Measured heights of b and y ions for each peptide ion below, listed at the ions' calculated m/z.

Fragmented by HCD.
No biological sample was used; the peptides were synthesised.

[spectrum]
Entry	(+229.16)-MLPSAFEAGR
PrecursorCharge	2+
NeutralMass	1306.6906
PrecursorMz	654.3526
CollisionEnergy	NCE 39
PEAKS
175.1190 : 28 (y_1) | 232.1404 : 4 (y_2)
303.1775 : 45 (y_3) | 361.2107 : 100 (b_1)
417.7089 : 2 (y_8++) | 432.2201 : 5 (y_4)
474.2948 : 59 (b_2) | 571.3475 : 2 (b_3)
579.2885 : 4 (y_5) | 650.3256 : 6 (y_6)
658.3796 : 12 (b_4) | 729.4167 : 33 (b_5)
737.3577 : 6 (y_7) | 834.4105 : 69 (y_8)
876.4851 : 12 (b_6) | 947.4945 : 25 (y_9)
1005.5276 : 11 (b_7) | 1076.5648 : 4 (b_8)

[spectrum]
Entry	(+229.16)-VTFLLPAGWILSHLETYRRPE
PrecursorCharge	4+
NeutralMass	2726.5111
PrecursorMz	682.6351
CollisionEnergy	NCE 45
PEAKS
245.1132 : 9 (y_2) | 329.2386 : 30 (b_1)
401.2143 : 8 (y_3) | 430.2863 : 51 (b_2)
532.2802 : 2 (y_8++) | 577.3547 : 100 (b_3)
600.8096 : 5 (y_9++) | 644.3256 : 11 (y_10++)
690.4388 : 79 (b_4) | 700.8677 : 14 (y_11++)
720.3787 : 4 (y_5) | 757.4097 : 15 (y_12++)
803.5228 : 22 (b_5) | 821.4265 : 5 (y_6)
850.4493 : 4 (y_13++) | 878.9601 : 10 (y_14++)
914.4786 : 10 (y_15++) | 950.4690 : 2 (y_7)
963.0051 : 6 (y_16++)

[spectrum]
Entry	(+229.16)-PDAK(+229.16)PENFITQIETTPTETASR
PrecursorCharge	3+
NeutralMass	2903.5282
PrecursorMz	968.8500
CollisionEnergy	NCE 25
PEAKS
175.1190 : 2 (y_1) | 262.1510 : 2 (y_2)
333.1881 : 2 (y_3) | 381.1931 : 4 (y_7++)
431.7169 : 2 (y_8++) | 434.2358 : 7 (y_4)
435.7761 : 8 (b_4++) | 484.3025 : 2 (b_5++)
548.8238 : 8 (b_6++) | 563.2784 : 2 (y_5)
605.8452 : 24 (b_7++) | 664.3260 : 2 (y_6)
667.3333 : 2 (y_12++) | 679.3795 : 82 (b_8++)
717.8572 : 3 (y_13++) | 735.9215 : 100 (b_9++)
761.3788 : 63 (y_7) | 786.4453 : 58 (b_10++)
850.4746 : 82 (b_11++) | 862.4265 : 25 (y_8)
870.5449 : 6 (b_4) | 907.0167 : 61 (b_12++)
971.5380 : 45 (b_13++) | 1018.0026 : 3 (y_18++)
1022.0618 : 16 (b_14++) | 1072.5856 : 16 (b_15++)
1092.5167 : 79 (y_10) | 1096.6403 : 4 (b_6)
1205.6008 : 42 (y_11) | 1210.6832 : 4 (b_7)
1236.1571 : 4 (b_18++) | 1333.6594 : 20 (y_12)
1357.7516 : 7 (b_8) | 1365.7156 : 2 (b_21++)
1434.7070 : 39 (y_13) | 1470.8357 : 11 (b_9)
1547.7911 : 5 (y_14) | 1571.8834 : 3 (b_10)

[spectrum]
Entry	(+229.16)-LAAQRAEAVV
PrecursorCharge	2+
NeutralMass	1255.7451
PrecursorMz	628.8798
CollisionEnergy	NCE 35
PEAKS
118.0863 : 7 (y_1) | 217.1547 : 14 (y_2)
343.2543 : 52 (b_1) | 385.2477 : 32 (b_5++)
414.2914 : 28 (b_2) | 420.7663 : 8 (b_6++)
485.2876 : 82 (b_7++) | 520.8062 : 68 (b_8++)
570.3403 : 100 (b_9++) | 613.3871 : 21 (b_4)
644.3726 : 6 (y_6) | 772.4312 : 7 (y_7)
843.4683 : 17 (y_8) | 914.5054 : 56 (y_9)
1040.6050 : 8 (b_8)

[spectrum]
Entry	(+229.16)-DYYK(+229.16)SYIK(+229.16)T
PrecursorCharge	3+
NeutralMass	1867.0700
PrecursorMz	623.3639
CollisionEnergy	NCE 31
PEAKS
345.1971 : 55 (b_1) | 477.3234 : 38 (y_2)
508.2605 : 19 (b_2) | 514.7945 : 32 (b_4++)
558.3105 : 22 (b_5++) | 599.3840 : 18 (y_6++)
639.8422 : 49 (b_6++) | 671.3238 : 17 (b_3)
680.9156 : 30 (y_7++) | 696.3842 : 40 (b_7++)
753.4708 : 21 (y_4) | 762.4473 : 100 (y_8++)
840.5028 : 41 (y_5) | 1115.6138 : 5 (b_5)
1278.6770 : 5 (b_6) | 1391.7611 : 7 (b_7)

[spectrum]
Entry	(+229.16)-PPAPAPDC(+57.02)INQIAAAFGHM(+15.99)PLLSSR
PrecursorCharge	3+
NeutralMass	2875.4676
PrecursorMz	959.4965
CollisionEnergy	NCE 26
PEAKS
175.1190 : 44 (y_1) | 349.1830 : 33 (y_3)
478.7527 : 33 (y_8++) | 495.3128 : 67 (b_3)
580.7977 : 33 (y_10++) | 616.3162 : 33 (y_11++)
651.8348 : 33 (y_12++) | 663.4027 : 89 (b_5)
672.4039 : 100 (y_6) | 687.3533 : 33 (y_13++)
743.8954 : 33 (y_14++) | 819.4393 : 33 (y_7)
875.4824 : 33 (b_7) | 956.4982 : 44 (y_8)
1001.5035 : 33 (y_18++) | 1013.5197 : 56 (y_9)
1029.5250 : 33 (b_18++) | 1103.0427 : 44 (b_19++)
1148.5972 : 33 (b_9) | 1160.5881 : 56 (y_10)
1302.6624 : 33 (y_12) | 1373.6995 : 56 (y_13)

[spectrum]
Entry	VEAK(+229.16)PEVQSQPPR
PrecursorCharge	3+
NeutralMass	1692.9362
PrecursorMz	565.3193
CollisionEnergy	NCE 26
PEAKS
175.1190 : 9 (y_1) | 229.1183 : 36 (b_2)
300.1554 : 13 (b_3) | 329.2103 : 58 (b_4++)
369.2245 : 28 (y_3) | 377.7367 : 8 (b_5++)
442.2580 : 15 (b_6++) | 491.7922 : 23 (b_7++)
497.2831 : 5 (y_4) | 519.2723 : 100 (y_9++)
555.8215 : 15 (b_8++) | 584.3151 : 27 (y_5)
599.3375 : 3 (b_9++) | 657.4133 : 81 (b_4)
697.9013 : 17 (y_10++) | 712.3737 : 38 (y_6)
733.4199 : 38 (y_11++) | 754.4661 : 3 (b_5)
797.9412 : 6 (y_12++) | 811.4421 : 21 (y_7)
883.5087 : 6 (b_6) | 940.4847 : 8 (y_8)
1037.5375 : 72 (y_9)